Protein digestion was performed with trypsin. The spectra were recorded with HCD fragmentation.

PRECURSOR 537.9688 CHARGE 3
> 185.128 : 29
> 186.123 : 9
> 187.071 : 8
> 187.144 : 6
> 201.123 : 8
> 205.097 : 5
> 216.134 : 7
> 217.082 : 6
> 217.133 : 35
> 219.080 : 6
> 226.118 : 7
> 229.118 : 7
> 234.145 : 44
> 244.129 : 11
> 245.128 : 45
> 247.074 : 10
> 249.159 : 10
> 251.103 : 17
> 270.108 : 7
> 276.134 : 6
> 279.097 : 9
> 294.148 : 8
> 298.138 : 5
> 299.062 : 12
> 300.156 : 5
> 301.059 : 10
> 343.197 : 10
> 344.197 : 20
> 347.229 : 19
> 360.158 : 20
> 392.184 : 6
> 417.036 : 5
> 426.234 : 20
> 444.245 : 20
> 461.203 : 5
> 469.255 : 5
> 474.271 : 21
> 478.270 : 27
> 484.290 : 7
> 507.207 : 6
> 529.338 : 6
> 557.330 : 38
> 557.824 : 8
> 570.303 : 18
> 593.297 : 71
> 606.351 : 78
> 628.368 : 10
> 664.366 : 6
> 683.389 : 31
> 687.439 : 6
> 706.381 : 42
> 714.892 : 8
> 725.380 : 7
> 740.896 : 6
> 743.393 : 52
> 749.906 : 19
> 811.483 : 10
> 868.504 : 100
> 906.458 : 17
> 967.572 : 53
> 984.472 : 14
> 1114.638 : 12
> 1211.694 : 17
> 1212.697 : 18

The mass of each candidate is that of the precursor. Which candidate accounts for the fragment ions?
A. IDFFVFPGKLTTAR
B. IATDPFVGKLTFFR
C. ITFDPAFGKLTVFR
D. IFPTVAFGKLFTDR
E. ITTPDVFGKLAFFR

Answer: B
Matched fragment ions of the b and y series: 2 for A, 13 for B, 3 for C, 1 for D and 2 for E.

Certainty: firm
What each peak is: 185.128 [b2] | 344.197 [int PFV] | 360.158 [int DPF] | 461.203 [int TDPF] | 469.255 [y3] | 484.290 [y8(2+)] | 557.824 [y9(2+)] | 570.303 [y4] | 606.351 [y10(2+)] | 683.389 [y5] | 740.896 [y13-18(2+)] | 749.906 [y13(2+)] | 811.483 [y6] | 868.504 [y7] | 967.572 [y8] | 1114.638 [y9] | 1211.694 [y10] | 1212.697 [y10 M+1]
Likely also present: KDVTIADYLDMISK [z=3] - 234.145 [y2] | 244.129 [b2] | 343.197 [b3] | 347.229 [y3] | 444.245 [b4] | 478.270 [y4] | 557.330 [b5] | 593.297 [y5] | 628.368 [b6] | 706.381 [y6] | 743.393 [b7] | 906.458 [b8] | 984.472 [y8]